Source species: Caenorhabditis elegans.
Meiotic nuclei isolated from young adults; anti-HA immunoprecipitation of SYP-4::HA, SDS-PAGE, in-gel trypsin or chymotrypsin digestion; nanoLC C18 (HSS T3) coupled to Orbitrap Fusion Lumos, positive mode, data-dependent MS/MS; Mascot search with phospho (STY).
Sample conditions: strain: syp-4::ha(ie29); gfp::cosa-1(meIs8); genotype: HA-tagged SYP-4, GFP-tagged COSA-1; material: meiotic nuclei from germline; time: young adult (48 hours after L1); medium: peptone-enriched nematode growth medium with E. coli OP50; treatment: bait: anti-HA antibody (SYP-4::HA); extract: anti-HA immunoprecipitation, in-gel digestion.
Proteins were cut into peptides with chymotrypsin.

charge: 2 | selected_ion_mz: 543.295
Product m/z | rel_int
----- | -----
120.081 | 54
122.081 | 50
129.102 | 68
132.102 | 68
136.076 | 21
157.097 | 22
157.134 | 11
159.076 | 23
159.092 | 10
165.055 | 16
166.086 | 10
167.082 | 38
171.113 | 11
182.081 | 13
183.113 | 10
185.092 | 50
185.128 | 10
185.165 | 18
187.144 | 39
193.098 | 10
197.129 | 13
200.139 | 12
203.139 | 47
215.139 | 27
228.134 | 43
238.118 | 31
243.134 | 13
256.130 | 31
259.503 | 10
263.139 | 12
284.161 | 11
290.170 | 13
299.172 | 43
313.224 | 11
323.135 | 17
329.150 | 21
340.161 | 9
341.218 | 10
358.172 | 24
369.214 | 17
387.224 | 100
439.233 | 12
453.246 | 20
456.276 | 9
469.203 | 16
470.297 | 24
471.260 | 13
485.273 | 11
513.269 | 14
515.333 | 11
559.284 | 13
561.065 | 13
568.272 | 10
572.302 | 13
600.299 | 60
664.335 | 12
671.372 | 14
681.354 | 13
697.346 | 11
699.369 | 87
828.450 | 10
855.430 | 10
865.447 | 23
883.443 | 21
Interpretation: DNKLEVPSAL
Match probability: 99%
Elemental formula: C47H80N12O17
Monoisotopic mass: 1084.5764 Da
Backbone bonds with an ion: 7 of 9
Precursor neutral mass: 1084.575 Da
Residues the ladder does not order: D1-K3
Fragment assignments: 132.102 is y1 | 203.139 is y2 | 290.170 is y3 | 387.224 is y4 | 358.172 is b3 | 471.260 is b4 | 600.299 is b5 | 699.369 is b6 | 185.128 is y2-H2O | 369.214 is y4-H2O | 340.161 is b3-H2O | 453.246 is b4-H2O | 681.354 is b6-H2O | 865.447 is b8-H2O | 572.302 is a5 | 671.372 is a6 | 238.118 is int(PSA-H2O) | 256.130 is int(PSA) | 284.161 is int(VPS) | 470.297 is int(KLEV) | 485.273 is int(NKLE)